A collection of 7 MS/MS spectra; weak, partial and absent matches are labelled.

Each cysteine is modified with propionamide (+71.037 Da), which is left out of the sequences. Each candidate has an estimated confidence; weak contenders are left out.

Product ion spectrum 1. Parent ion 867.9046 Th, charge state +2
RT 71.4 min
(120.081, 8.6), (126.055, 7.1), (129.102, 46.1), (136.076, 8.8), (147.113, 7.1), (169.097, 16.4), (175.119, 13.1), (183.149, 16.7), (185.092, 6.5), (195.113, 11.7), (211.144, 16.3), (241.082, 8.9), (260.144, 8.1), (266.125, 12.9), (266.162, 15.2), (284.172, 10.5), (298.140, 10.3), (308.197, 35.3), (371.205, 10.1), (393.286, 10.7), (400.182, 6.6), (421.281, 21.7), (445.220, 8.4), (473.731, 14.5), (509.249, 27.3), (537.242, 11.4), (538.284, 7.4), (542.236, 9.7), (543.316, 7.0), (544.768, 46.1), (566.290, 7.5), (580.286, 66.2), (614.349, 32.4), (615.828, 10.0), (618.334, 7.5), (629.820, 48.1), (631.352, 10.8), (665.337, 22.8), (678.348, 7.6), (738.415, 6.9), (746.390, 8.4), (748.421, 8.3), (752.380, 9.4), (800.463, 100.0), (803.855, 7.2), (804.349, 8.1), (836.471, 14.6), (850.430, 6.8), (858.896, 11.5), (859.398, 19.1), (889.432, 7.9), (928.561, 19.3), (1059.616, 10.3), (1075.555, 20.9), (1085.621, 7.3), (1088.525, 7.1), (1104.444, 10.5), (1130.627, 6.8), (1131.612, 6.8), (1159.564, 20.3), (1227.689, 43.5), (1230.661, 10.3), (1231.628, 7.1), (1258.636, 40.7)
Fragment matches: y1 (147.113) | y2 (284.172) | y3 (371.205) | y5 (631.352) | y6 (746.390) | y13^2+ (803.855) | b9 (1104.444) | y1-H2O (129.102) | y2-H2O (266.162) | parent-H2O^2+ (858.896) | parent-NH3^2+ (859.398) | imm(F) (120.081) | imm(Y) (136.076)
Possible sequences: {"KD(-18.01)DEENYLDLFSHK": "15%", "KDD(-18.01)EENYLDLFSHK": "15%", "KDDE(-18.01)ENYLDLFSHK": "5%", "KDDEE(-18.01)NYLDLFSHK": "5%"}
Same sequence; the site is what is uncertain.

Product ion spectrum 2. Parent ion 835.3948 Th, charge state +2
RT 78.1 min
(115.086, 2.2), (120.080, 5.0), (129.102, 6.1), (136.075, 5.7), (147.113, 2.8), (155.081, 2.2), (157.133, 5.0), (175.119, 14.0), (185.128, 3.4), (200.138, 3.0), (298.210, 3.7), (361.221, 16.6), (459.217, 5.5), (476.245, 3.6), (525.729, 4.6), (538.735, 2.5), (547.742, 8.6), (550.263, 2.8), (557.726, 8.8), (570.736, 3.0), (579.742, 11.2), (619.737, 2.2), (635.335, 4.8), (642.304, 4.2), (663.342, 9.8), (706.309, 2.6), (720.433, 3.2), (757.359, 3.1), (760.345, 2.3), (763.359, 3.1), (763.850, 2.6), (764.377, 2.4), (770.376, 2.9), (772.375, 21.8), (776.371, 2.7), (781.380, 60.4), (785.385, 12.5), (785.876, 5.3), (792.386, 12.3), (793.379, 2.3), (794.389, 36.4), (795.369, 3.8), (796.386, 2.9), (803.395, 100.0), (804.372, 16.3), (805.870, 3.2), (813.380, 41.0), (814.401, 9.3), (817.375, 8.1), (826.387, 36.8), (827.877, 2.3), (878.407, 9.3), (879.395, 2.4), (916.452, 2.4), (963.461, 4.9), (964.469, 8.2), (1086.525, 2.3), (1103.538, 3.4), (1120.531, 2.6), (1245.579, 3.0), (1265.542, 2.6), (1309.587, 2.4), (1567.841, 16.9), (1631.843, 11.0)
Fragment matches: y1 (175.119) | y3 (361.221) | y4 (476.245) | y8 (878.407) | y10 (1120.531) | b2 (185.128) | b3 (298.210) | b5 (550.263) | b6 (663.342) | b7 (792.386) | b12 (1309.587) | y4-NH3 (459.217) | y6-H2O (706.309) | b12-CH4SO (1245.579) | a2 (157.133) | parent-CH4SO^2+ (803.395) | parent-H2O^2+ (826.387)
Possible sequences: {"AILVDLEPGTM(+15.99)DSVR and a calcium ion in place of two protons (+37.947 Da), position not fixed by the fragments": "75%", "AILVDLEP(+15.99)GTMDSVR plus a calcium ion in place of two protons (+37.947 Da), site not determined": "15%"}
Same sequence; the site is what is uncertain.

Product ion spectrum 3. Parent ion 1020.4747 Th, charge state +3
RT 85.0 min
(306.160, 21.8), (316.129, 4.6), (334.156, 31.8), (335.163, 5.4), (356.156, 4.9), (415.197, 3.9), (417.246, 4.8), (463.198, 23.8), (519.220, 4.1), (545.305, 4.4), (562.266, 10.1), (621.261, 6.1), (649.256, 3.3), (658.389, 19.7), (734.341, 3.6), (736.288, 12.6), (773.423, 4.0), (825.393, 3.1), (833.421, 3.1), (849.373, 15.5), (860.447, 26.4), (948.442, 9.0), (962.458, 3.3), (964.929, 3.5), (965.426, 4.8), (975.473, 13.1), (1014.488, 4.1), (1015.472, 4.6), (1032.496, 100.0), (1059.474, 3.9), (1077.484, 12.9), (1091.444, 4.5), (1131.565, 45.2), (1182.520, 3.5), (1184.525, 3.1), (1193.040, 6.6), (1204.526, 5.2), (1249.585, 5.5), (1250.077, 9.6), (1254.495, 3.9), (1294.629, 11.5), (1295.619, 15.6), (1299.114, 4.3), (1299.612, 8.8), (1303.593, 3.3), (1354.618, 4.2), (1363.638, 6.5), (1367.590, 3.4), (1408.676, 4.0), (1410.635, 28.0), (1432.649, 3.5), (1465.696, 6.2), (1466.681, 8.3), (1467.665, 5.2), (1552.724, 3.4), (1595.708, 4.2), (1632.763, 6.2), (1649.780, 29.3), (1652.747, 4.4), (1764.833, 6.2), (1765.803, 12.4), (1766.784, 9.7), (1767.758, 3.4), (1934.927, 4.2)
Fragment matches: y3 (417.246) | y4 (545.305) | y5 (658.389) | y6 (773.423) | y7 (860.447) | y8 (975.473) | y9 (1032.496) | y10 (1131.565) | y11 (1294.629) | y12 (1408.676) | y13 (1465.696) | y14 (1552.724) | y15 (1649.780) | y15^2+ (825.393) | y18 (1934.927) | y22^2+ (1193.040) | y23^2+ (1249.585) | y24^2+ (1299.114) | y25^2+ (1363.638) | b2 (334.156) | b3 (463.198) | b4 (562.266) | b10 (1182.520) | b11 (1295.619) | b12 (1410.635) | b16 (1765.803) | b17^2+ (964.929) | y9-NH3 (1015.472) | y15-NH3 (1632.763) | y22-NH3^2+ (1184.525) | y25-H2O^2+ (1354.618) | a2 (306.160) | internal WE (316.129) | internal PSGN (356.156) | internal WEV (415.197) | internal PSGNY (519.220) | b17^2+ iso1 (965.426) | y23^2+ iso1 (1250.077) | y24^2+ iso1 (1299.612)
Possible sequences: {"FWEVISD(-18.01)EHGIDPSGNYVGDSDLQLER": "50%", "FWEVIS(-18.01)DEHGIDPSGNYVGDSDLQLER": "20%", "FWEVISDE(-18.01)HGIDPSGNYVGDSDLQLER": "20%"}
Same sequence; the site is what is uncertain.

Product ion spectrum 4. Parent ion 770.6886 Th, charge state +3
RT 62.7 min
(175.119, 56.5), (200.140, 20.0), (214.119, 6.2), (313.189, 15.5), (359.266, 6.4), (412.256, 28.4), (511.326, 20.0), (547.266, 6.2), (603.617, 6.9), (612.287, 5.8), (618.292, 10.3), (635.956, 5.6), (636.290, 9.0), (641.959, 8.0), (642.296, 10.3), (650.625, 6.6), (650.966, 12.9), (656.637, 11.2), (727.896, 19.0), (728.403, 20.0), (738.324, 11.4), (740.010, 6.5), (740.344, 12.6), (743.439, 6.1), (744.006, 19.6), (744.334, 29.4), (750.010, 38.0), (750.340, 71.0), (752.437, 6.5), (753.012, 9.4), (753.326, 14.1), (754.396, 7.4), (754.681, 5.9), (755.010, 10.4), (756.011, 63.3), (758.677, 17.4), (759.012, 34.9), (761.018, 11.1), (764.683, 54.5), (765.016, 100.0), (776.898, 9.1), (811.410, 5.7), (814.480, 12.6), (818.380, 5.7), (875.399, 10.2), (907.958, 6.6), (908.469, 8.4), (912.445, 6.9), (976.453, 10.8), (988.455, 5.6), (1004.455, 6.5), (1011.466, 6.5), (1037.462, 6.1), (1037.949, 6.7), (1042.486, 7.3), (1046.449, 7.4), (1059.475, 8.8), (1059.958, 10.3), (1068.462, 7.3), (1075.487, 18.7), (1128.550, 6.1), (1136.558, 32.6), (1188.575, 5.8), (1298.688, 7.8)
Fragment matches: y1 (175.119) | y7 (743.439) | y8 (814.480) | y12 (1298.688) | y13^2+ (727.896) | y17^2+ (907.958) | b20^2+ (1068.462) | y14-NH3^2+ (776.898) | b20-H2O^2+ (1059.475) | b20-NH3^2+ (1059.958) | a2 (200.140) | parent-H2O^3+ (764.683) | parent-NH3^3+ (765.016) | y13^2+ iso1 (728.403)
Possible sequences: {"NIDDGTSDRPYSHALVAGIDR with a calcium ion in place of two protons (+37.947 Da) (unlocalised)": "40%"}

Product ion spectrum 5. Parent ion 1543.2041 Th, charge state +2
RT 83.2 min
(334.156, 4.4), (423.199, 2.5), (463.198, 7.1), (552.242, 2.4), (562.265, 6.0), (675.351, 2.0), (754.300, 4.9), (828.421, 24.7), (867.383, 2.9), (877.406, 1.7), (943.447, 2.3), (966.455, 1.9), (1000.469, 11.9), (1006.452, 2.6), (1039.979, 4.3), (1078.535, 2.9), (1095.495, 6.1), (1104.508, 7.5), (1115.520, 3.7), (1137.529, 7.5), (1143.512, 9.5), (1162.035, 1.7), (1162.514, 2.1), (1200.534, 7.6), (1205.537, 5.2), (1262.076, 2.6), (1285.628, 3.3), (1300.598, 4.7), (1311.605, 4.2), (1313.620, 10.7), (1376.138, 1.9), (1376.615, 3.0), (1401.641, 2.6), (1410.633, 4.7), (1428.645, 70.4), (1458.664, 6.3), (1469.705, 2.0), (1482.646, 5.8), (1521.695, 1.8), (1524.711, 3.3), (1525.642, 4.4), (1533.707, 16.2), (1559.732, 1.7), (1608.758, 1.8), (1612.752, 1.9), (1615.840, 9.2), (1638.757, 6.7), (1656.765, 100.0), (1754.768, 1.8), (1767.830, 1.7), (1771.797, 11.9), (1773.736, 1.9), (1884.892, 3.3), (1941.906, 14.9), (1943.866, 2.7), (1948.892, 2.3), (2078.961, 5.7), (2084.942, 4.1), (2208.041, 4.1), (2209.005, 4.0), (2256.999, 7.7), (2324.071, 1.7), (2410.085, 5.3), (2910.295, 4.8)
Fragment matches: y20 (2209.005) | y21^2+ (1162.514) | y25^2+ (1376.615) | b2 (334.156) | b3 (463.198) | b4 (562.265) | b5 (675.351) | b7 (877.406) | b8 (1006.452) | b9 (1143.512) | b10 (1200.534) | b11 (1313.620) | b12 (1428.645) | b18 (2084.942) | b20 (2256.999) | y16-H2O (1754.768) | b12-H2O (1410.633) | a9 (1115.520) | a11 (1285.628) | internal HGID (423.199)
Possible sequences: {"FWEVISDEHGIDPTGTYHGDSDLQ(-17.03)LDR": "40%"}

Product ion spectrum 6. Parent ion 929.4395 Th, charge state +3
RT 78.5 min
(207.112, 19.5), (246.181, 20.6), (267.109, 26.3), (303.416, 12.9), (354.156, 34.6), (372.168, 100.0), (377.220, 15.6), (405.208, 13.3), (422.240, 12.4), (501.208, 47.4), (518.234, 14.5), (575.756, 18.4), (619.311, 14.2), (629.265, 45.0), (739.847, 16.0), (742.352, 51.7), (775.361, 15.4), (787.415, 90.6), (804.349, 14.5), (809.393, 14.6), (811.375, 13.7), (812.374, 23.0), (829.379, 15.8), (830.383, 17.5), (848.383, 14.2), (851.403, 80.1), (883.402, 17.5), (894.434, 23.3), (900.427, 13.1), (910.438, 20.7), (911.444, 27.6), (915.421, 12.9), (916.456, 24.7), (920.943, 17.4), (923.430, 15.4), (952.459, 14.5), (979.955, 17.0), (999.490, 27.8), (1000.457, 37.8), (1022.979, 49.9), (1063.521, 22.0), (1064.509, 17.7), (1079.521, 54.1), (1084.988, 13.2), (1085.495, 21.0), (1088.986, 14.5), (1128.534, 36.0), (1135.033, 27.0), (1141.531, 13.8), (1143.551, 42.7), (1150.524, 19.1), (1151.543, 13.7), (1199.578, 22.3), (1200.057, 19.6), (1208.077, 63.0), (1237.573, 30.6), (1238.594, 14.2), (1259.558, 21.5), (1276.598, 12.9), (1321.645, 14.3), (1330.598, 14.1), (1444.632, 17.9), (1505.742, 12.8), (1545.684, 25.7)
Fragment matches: y2 (246.181) | y3 (377.220) | y5 (619.311) | y7 (787.415) | y8 (916.456) | y9 (1063.521) | y10 (1237.573) | y18^2+ (1022.979) | y19^2+ (1079.521) | y20^2+ (1143.551) | y21^2+ (1208.077) | y22^2+ (1276.598) | y22^3+ (851.403) | b3 (372.168) | b4 (501.208) | b5 (629.265) | b6 (742.352) | b7 (829.379) | b9 (999.490) | b10 (1150.524) | b10^2+ (575.756) | b13^2+ (739.847) | b14^2+ (775.361) | b17^2+ (1000.457) | b20^2+ (1141.531) | y20-NH3^2+ (1135.033) | b3-H2O (354.156) | b7-H2O (811.375) | b8-H2O (910.438) | a2 (207.112) | parent-H2O^3+ (923.430) | internal HE (267.109)
Possible sequences: {"AYHEQLSVAEITNACFEPANQMVK plus a sodium ion in place of a proton (+21.982 Da), site not determined": "90%"}

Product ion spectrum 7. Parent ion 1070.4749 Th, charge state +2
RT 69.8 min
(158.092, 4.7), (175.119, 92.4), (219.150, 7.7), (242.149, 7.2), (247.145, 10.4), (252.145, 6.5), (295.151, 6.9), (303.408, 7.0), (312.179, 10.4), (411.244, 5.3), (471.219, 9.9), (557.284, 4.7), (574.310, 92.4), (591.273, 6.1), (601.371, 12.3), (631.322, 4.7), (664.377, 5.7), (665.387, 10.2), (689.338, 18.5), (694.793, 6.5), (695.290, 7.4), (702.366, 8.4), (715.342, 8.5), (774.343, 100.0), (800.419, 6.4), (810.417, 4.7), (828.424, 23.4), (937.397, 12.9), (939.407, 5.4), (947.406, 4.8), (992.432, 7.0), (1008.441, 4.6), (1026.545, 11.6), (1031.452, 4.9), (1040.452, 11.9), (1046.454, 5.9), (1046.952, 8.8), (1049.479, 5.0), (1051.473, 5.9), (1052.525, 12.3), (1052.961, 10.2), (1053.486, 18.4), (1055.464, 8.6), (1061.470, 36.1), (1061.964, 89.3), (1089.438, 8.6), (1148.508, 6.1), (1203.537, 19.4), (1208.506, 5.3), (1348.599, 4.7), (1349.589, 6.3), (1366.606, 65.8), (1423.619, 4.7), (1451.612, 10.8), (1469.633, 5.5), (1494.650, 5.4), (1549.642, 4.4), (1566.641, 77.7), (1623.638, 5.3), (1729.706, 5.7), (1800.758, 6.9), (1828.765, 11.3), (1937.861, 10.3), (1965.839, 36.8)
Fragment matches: y1 (175.119) | y2 (312.179) | y3 (411.244) | y4 (574.310) | y5 (689.338) | y10 (1203.537) | y11 (1366.606) | y15^2+ (947.406) | b2 (247.145) | b6 (774.343) | b7 (937.397) | b9 (1148.508) | b12 (1451.612) | b13 (1566.641) | b14 (1729.706) | b15 (1828.765) | b16 (1965.839) | y1-NH3 (158.092) | y2-NH3 (295.151) | y4-NH3 (557.284) | y11-H2O (1348.599) | y11-NH3 (1349.589) | a2 (219.150) | a12 (1423.619) | parent-H2O^2+ (1061.470) | parent-NH3^2+ (1061.964)
Possible sequences: {"FVINYDYPNSSEDYVHR with a sodium ion in place of a proton (+21.982 Da) (unlocalised)": "90%"}

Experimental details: The sample was taken from Homo sapiens. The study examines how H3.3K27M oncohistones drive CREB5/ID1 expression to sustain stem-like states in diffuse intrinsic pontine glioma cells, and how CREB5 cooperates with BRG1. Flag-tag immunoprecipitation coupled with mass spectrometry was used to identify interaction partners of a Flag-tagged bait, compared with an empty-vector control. Recorded for this sample: material: anti-Flag immunoprecipitate from whole-cell lysate; extract: Flag affinity pull-down, SDS-PAGE gel bands. The digestion used trypsin. Instrument used: Q Exactive HF. Fragmentation used: HCD.